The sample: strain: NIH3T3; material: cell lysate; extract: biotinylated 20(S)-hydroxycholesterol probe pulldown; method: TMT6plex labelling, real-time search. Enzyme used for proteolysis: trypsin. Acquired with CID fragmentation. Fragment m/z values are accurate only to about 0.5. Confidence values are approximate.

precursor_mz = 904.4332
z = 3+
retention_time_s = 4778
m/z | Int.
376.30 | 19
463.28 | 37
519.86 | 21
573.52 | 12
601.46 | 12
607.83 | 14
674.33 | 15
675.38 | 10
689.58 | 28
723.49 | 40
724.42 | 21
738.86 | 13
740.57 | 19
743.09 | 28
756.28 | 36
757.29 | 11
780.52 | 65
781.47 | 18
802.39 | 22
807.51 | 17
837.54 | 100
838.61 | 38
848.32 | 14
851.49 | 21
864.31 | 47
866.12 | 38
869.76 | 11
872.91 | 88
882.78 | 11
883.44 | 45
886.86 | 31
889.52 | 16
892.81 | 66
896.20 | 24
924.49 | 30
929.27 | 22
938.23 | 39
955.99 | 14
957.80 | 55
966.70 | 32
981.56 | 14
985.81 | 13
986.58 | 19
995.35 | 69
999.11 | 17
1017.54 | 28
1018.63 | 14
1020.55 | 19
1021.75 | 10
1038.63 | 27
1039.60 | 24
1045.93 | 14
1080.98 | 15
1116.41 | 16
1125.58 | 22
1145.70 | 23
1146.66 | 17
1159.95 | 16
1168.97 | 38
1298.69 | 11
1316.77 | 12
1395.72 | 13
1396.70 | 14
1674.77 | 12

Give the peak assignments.
m/z 376.30: y1 +K[TMT6plex]
m/z 463.28: y2 +S
m/z 723.49: y4 +PY
m/z 780.52: y5 +G
m/z 837.54: y6 +G
m/z 924.49: y7 +S
m/z 981.56: y8 +G
m/z 1038.63: y9 +G
m/z 519.86: y9++
m/z 601.46: y10++ +Y
m/z 1316.77: y11 +D
m/z 740.57: y12++ +Y
m/z 848.32: y14++ +QS
m/z 674.33: b4
m/z 802.39: b5 +Q
m/z 889.52: b6 +S
m/z 1017.54: b7 +Q
m/z 1145.70: b8 +Q
m/z 573.52: b8++
m/z 1395.72: b10 +SY
m/z 756.28: b11++ +D
m/z 866.12: b13++ +YG
m/z 938.23: b15++ +GS
m/z 966.70: b16++ +G
m/z 995.35: b17++ +G
m/z 1168.97: b20++ +PYS
m/z 1020.55: y9-H2O
m/z 1298.69: y11-H2O
m/z 689.58: b10-H2O++
m/z 957.80: b16-H2O++
m/z 724.42: y4 iso1
m/z 781.47: y5 iso1
m/z 838.61: y6 iso1
m/z 1018.63: b7 iso1
m/z 1146.66: b8 iso1
m/z 1396.70: b10 iso1

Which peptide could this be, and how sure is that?
[TMT6plex]-SIDEQSQQSYDYGGSGGPYSK[TMT6plex] - 0.99